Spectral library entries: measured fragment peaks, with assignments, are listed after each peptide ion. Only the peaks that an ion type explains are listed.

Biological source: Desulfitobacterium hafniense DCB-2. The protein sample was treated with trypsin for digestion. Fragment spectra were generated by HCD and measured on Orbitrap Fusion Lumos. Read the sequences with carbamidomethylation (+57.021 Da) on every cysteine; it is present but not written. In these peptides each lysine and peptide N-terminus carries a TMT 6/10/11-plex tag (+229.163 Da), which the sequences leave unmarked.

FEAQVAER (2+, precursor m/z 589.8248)
101.071:48 (imm. Q)
102.055:36 (imm. E)
112.087:35 (imm. R-NH3)
120.081:88 (imm. F)
157.109:21 (y1-H2O)
158.093:123 (y1-NH3)
171.113:26 (int(VA))
173.093:78 (int(EA-CO))
175.120:684 (y1)
183.077:40 (int(EA-H2O))
200.104:95 (int(AQ))
200.140:24 (int(QV-CO))
201.088:101 (int(EA))
228.135:18 (int(QV))
230.171:443 (cleaved tag)
282.146:15 (int(VAE-H2O))
287.136:82 (y2-NH3)
299.173:53 (int(AQV))
300.157:15 (int(VAE))
304.163:50 (y2)
311.136:70 (int(EAQ-H2O))
329.147:84 (int(EAQ))
349.245:126 (a1)
358.174:115 (y3-NH3)
370.210:16 (int(AQVA))
375.200:73 (y3)
377.241:172 (b1)
428.216:32 (int(EAQV))
457.242:39 (y4-NH3)
474.269:61 (y4)
478.289:102 (a2)
506.284:402 (b2)
549.326:61 (a3)
577.321:439 (b3)
580.819:33 (precursor-H2O²⁺)
581.312:19 (precursor-NH3²⁺)
585.302:25 (y5-NH3)
602.328:49 (y5)
673.365:332 (y6)
677.385:191 (a4)
687.370:15 (b4-H2O)
705.380:999 (b4)
776.454:81 (a5)
784.397:29 (y7-H2O)
787.423:24 (b5-NH3)
802.408:224 (y7)
804.449:319 (b5)
847.490:21 (a6)
858.460:21 (b6-NH3)
875.486:210 (b6)
976.532:33 (a7)
1004.530:61 (b7)
Estimated probability: 99%